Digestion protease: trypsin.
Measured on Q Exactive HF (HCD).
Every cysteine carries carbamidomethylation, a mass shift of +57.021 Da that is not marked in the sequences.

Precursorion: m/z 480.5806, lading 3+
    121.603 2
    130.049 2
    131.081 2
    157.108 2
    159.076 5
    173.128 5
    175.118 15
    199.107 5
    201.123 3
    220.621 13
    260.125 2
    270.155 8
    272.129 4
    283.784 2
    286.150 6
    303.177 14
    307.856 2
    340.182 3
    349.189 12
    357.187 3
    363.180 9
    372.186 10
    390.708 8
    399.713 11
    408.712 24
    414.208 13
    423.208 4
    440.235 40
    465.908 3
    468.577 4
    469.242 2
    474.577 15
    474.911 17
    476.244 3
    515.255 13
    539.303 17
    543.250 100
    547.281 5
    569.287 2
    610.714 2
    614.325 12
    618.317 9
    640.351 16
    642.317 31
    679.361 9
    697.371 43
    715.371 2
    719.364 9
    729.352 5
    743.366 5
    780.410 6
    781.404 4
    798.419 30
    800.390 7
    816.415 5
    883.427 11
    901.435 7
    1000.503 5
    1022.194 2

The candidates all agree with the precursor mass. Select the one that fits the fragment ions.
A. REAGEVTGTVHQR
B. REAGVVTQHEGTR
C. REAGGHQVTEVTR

Answer: A
Match counts for b and y ions: 23 for A, 5 for B and 5 for C.

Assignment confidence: confident
Interpreted peaks:
131.081,internal TG-CO
157.108,y1-H2O
159.076,internal TG
173.128,internal VT-CO
175.118,y1
201.123,internal VT
220.621,y3(2+)
260.125,internal TGT
270.155,y4(2+)
272.129,b5(2+)
286.150,b2
303.177,y2
340.182,y6-H2O(2+)
349.189,y6(2+)
357.187,b3
363.180,b7-H2O(2+)
372.186,b7(2+)
390.708,y7-H2O(2+)
399.713,y7(2+)
414.208,b4
423.208,y3-NH3
440.235,y3
474.577,parent-H2O(3+)
474.911,parent-NH3(3+)
515.255,a5
539.303,y4
543.250,b5
569.287,b11(2+)
614.325,a6
640.351,y5
642.317,b6
679.361,y6-H2O
697.371,y6
715.371,a7
743.366,b7
780.410,y7-H2O
798.419,y7
800.390,b8
883.427,b9-H2O
901.435,b9
1000.503,b10